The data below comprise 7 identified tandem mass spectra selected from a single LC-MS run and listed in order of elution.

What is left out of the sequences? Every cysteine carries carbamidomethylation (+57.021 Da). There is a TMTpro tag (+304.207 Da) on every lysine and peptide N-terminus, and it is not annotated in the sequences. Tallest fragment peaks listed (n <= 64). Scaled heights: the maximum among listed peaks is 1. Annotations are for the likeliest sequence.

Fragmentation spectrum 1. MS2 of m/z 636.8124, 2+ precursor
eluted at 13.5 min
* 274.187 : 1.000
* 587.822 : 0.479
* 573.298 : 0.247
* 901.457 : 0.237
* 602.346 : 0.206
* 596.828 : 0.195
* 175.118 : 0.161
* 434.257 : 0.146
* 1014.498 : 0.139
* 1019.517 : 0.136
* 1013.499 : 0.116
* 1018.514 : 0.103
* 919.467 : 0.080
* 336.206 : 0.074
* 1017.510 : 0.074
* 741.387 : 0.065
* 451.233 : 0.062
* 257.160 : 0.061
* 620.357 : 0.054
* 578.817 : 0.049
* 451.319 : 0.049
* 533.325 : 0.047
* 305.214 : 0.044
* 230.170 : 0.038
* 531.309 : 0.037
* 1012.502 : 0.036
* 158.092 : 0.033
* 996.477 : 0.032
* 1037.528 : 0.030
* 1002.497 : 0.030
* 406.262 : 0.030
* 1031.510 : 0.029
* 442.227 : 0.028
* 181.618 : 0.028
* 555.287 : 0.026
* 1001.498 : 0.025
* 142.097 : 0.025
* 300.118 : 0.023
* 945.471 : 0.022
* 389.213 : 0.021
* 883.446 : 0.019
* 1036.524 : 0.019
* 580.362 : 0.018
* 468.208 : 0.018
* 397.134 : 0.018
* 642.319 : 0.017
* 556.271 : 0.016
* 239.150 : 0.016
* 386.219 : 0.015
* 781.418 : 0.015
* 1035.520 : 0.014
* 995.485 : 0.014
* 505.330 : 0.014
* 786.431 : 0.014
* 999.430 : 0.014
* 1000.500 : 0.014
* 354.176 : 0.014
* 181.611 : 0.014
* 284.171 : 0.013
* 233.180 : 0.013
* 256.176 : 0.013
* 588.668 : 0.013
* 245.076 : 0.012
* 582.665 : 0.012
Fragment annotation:
175.118  y1
274.187  y2
389.213  y3
573.298  y5
434.257  b1
533.325  b2
999.430  b6
158.092  y1-17
256.176  y2-18
257.160  y2-17
555.287  y5-18
556.271  y5-17
642.319  y6-98
741.387  y7-98
602.346  b3-98
786.431  b5-98
901.457  b6-98
406.262  a1
505.330  a2
587.822  prec-98^2
300.118  int. PSD
305.214  cleaved tag
Suggested sequence: EVS(+79.97)PSDVR
Estimated probability: 98%
Order taken from the database: P4-S5

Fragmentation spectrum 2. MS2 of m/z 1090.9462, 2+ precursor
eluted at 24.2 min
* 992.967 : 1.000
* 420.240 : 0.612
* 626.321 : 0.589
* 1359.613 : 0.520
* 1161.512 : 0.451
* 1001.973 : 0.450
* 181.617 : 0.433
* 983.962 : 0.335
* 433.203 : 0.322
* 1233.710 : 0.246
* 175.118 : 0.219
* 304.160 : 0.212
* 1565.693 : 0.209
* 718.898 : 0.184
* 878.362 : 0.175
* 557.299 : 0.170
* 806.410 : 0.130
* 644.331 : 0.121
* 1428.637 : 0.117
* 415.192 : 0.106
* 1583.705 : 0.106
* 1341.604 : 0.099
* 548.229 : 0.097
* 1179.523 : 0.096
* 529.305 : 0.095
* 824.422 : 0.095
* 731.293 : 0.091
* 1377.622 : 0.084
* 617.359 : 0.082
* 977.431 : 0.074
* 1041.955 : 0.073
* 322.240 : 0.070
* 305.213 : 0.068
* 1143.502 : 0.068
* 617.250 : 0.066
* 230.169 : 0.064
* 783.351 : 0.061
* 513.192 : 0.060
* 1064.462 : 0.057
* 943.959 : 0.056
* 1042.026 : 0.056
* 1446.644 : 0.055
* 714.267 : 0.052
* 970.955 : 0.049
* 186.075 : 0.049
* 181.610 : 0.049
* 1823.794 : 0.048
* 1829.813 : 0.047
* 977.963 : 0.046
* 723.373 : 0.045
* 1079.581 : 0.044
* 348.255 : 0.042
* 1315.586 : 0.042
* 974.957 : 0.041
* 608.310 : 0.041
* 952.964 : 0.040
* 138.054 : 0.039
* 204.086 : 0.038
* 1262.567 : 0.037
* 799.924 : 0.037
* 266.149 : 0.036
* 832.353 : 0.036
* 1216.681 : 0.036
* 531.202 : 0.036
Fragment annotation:
175.118  y1
304.160  y2
433.203  y3
548.229  y4
420.240  b1
557.299  b2
415.192  y3-18
531.202  y4-17
617.250  y5-98
731.293  y6-98
878.362  y7-98
977.431  y8-98
1064.462  y9-98
1161.512  y10-98
1262.567  y11-98
1359.613  y12-98
626.321  b3-98
723.373  b4-98
824.422  b5-98
529.305  a2
1041.955  prec-98^2
305.213  cleaved tag
Suggested sequence: DHS(+79.97)PTPSVFNS(+79.97)DEER
Estimated probability: 95%
Alternatives: DHSPT(+79.97)PSVFNS(+79.97)DEER [5%]
The site of the modification is ambiguous.
Order taken from the database: S3-S11

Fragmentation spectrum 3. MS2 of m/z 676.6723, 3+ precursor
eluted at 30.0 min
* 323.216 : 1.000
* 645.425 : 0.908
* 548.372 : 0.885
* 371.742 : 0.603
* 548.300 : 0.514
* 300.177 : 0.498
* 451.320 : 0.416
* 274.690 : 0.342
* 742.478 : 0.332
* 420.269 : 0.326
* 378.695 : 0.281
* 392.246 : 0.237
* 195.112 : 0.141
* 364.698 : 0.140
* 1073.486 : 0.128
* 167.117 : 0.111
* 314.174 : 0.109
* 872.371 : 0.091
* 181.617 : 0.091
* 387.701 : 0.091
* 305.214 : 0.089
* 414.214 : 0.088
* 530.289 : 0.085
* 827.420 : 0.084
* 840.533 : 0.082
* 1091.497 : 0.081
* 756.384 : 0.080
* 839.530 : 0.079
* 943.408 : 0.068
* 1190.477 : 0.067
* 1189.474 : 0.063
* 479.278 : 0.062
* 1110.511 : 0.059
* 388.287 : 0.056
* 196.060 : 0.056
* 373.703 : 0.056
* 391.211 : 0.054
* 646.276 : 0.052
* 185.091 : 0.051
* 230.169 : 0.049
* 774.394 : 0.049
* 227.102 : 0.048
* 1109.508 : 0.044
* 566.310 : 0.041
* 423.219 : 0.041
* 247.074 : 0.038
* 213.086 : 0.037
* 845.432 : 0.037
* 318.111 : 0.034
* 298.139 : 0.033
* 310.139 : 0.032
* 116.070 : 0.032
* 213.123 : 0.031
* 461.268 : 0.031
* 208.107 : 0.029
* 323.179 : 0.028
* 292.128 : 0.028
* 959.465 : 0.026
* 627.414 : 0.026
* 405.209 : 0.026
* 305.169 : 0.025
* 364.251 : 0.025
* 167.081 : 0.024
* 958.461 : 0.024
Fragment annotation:
451.320  y1
548.372  y2
274.690  y2^2
645.425  y3
323.216  y3^2
742.478  y4
371.742  y4^2
839.530  y5
420.269  y5^2
392.246  b1
479.278  b2
646.276  b3
872.371  b5
943.408  b6
1189.474  b8
627.414  y3-18
461.268  b2-18
548.300  b3-98
774.394  b5-98
845.432  b6-98
1091.497  b8-98
364.251  a1
167.117  int. PP-28
185.091  int. DP-28
195.112  int. PP
213.086  int. DP
227.102  int. PE
247.074  int. MD
298.139  int. PEA
310.139  int. DPP
318.111  int. AMD
305.214  cleaved tag
840.533  y5 iso1
1190.477  b8 iso1
Suggested sequence: SSS(+79.97)PEAMDPPPPK
Estimated probability: 98%
Order taken from the database: P4-E5, M7-D8

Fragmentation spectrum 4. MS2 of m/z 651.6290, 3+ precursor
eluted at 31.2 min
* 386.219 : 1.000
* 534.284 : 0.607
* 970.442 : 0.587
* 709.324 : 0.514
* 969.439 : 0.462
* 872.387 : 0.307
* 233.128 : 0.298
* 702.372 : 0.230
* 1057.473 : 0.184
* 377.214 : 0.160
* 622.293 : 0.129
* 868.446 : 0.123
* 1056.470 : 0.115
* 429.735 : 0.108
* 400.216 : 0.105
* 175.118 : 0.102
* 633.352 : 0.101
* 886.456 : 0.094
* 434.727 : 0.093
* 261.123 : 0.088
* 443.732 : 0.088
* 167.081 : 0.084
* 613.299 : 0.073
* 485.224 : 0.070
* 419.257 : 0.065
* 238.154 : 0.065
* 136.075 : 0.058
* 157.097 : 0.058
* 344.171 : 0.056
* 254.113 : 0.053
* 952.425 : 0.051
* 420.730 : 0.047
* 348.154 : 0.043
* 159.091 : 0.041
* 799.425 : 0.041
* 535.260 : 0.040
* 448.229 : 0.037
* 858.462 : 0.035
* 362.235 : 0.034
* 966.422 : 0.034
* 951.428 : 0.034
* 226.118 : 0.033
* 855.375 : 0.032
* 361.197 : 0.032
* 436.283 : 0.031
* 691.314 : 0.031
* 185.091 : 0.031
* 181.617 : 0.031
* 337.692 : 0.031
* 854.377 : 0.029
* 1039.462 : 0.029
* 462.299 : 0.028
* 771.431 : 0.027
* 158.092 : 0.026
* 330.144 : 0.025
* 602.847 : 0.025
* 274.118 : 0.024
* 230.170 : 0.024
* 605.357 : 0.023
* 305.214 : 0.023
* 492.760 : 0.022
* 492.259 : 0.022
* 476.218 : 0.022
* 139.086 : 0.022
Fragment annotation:
175.118  y1
361.197  y2
448.229  y3
535.260  y4
622.293  y5
709.324  y6
872.387  y7
969.439  y8
485.224  y8^2
1056.470  y9
362.235  b1
419.257  b2
534.284  b3
633.352  b4
158.092  y1-17
344.171  y2-17
691.314  y6-18
854.377  y7-18
951.428  y8-18
476.218  y8-18^2
702.372  b5-98
799.425  b6-98
886.456  b7-98
966.422  b7-18
605.357  a4
157.097  int. PS-28
167.081  int. PS-18
185.091  int. PS
233.128  int. PY-28
261.123  int. PY
274.118  int. SW
330.144  int. SPY-18
348.154  int. SPY
136.075  imm Y
159.091  imm W
305.214  cleaved tag
Suggested sequence: GGDVS(+79.97)PSPYSSSSWR
Estimated probability: 99%
Order taken from the database: S5-P6

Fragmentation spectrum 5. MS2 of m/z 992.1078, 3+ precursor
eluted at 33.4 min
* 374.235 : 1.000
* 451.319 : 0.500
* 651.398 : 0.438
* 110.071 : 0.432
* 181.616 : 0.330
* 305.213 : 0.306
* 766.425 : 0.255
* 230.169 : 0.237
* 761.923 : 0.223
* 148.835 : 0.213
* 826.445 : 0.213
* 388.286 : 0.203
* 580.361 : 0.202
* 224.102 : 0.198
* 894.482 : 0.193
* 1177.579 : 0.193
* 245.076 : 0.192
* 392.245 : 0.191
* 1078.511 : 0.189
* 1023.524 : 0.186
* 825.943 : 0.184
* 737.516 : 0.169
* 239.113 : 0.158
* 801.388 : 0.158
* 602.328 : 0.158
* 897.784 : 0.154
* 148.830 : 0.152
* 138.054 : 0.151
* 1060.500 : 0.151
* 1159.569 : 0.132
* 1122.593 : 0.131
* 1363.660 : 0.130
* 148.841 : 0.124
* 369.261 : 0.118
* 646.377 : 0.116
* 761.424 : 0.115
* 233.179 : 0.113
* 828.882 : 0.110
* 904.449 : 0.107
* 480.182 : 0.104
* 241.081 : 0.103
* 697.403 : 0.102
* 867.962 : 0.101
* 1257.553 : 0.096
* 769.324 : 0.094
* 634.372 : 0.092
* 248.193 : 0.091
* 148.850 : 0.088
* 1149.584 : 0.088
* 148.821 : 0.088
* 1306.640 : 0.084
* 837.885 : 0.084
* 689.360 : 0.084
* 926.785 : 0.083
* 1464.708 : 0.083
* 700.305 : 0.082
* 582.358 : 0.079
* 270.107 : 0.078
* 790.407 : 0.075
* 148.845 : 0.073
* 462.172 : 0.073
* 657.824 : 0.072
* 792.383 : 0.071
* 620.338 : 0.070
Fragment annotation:
451.319  y1
580.361  y2
651.398  y3
766.425  y4
894.482  y5
1023.524  y6
1122.593  y7
700.305  b3
634.372  y3-17
1306.640  y9-98
1363.660  y10-98
1464.708  y11-98
801.388  y12-98^2
602.328  b3-98
689.360  b4-98
769.324  b4-18
790.407  b5-98
904.449  b6-98
1078.511  b8-98
1177.579  b9-98
1257.553  b9-18
657.824  b10-98^2
110.071  imm H
305.213  cleaved tag
Suggested sequence: S(+79.97)PMSTNSSVHTGS(+79.97)DVEQDAEK
Estimated probability: 95%
Order taken from the database: S1-M3, S4-D14

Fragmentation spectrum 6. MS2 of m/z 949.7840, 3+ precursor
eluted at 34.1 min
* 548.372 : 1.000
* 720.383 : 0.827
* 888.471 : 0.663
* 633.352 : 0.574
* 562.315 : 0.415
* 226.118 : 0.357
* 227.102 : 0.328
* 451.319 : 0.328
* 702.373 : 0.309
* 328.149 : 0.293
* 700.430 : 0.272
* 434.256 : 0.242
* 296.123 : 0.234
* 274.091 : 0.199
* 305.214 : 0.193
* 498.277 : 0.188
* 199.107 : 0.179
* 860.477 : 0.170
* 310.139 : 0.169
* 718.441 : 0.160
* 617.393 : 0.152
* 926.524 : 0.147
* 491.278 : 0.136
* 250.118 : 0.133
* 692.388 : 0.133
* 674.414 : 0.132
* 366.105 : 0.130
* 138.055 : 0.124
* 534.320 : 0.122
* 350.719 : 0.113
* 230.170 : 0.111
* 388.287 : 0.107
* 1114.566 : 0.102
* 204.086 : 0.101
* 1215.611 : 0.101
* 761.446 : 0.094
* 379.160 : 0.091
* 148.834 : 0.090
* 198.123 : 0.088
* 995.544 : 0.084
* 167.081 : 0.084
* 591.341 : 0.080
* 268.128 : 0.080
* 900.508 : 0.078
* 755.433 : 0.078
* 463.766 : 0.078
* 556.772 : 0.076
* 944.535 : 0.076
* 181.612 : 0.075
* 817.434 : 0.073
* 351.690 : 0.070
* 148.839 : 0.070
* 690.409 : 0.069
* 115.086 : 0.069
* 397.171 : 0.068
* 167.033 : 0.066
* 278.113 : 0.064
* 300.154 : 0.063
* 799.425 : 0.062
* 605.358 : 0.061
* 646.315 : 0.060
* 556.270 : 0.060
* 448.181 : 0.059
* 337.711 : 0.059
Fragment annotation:
451.319  y1
548.372  y2
434.256  b1
491.278  b2
562.315  b3
633.352  b4
720.383  b5
817.434  b6
888.471  b7
1114.566  b9
1215.611  b10
617.393  y3-98
718.441  y4-98
944.535  y6-98
556.270  y7-98^2
702.373  b5-18
799.425  b6-18
534.320  a3
605.358  a4
692.388  a5
860.477  a7
198.123  int. PQ-28
199.107  int. TP
226.118  int. PQ
227.102  int. PE
310.139  int. PET-18
328.149  int. PET
366.105  int. PTS(+79.97)
305.214  cleaved tag
556.772  y7-98^2 iso1
Suggested sequence: EGAASPAPETPQPTS(+79.97)PETS(+79.97)PK
Estimated probability: 90%
Order taken from the database: P8-E9, P11-S19

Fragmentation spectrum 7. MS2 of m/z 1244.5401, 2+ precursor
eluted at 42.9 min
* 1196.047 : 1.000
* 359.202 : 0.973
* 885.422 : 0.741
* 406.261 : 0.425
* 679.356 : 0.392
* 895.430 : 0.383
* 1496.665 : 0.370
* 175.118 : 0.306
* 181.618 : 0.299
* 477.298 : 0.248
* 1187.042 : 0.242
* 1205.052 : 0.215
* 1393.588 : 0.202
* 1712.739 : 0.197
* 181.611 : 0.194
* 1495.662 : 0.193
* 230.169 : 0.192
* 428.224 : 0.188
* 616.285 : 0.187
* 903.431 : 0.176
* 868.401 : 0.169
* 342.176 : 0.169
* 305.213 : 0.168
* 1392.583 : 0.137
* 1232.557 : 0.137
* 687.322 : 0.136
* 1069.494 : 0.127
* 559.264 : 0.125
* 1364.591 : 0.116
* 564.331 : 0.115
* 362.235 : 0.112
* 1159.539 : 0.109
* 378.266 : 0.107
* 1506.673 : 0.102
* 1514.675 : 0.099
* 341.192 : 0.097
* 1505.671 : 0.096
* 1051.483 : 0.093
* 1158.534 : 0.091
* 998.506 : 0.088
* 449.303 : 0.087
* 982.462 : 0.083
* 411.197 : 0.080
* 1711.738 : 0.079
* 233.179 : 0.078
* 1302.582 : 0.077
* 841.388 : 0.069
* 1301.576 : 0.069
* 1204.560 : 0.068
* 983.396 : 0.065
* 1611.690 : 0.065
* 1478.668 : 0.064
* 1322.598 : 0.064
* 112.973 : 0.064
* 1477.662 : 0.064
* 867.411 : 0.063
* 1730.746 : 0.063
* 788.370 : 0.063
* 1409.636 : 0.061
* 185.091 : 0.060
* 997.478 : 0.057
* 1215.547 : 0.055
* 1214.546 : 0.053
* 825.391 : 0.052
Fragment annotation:
175.118  y1
359.202  y3
983.396  y9
406.261  b1
477.298  b2
564.331  b3
679.356  b4
895.430  b6
982.462  b7
1069.494  b8
1232.557  b9
1392.583  b10
1505.671  b11
341.192  y3-18
342.176  y3-17
428.224  y4-98
559.264  y5-98
616.285  y6-98
687.322  y7-98
788.370  y8-98
885.422  y9-98
998.506  y10-98
1158.534  y11-98
1495.662  y14-98
1711.738  y16-98
1051.483  b8-18
1214.546  b9-18
378.266  a1
449.303  a2
1204.560  a9
1364.591  a10
185.091  int. PS
305.213  cleaved tag
1159.539  y11-98 iso1
1215.547  b9-18 iso1
1393.588  b10 iso1
1506.673  b11 iso1
Suggested sequence: TASDTDSSYCIPTAGMS(+79.97)PSR
Estimated probability: 99%
Order taken from the database: T5-D6, P12-S17, P18-S19

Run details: The biological material was derived from Homo sapiens. The study asks how inhibition of Aurora kinase B with barasertib changes protein phosphorylation in wild-type and Cdh1 mutant RPE1 cells. Conditions were multiplexed with TMT16 labelling, and phosphopeptides were enriched and analysed; both runs hold the pooled labelled mix. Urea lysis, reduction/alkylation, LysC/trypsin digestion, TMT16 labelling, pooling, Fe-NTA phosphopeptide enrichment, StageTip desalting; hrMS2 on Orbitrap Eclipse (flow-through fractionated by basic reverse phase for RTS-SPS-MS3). Recorded for this sample: strain: RPE1; material: cells; tmt mix: wild type and Cdh1 mutant, barasertib and untreated. Protease for the digest: trypsin. Mass spectrometer: Orbitrap Eclipse. Fragmentation method: HCD.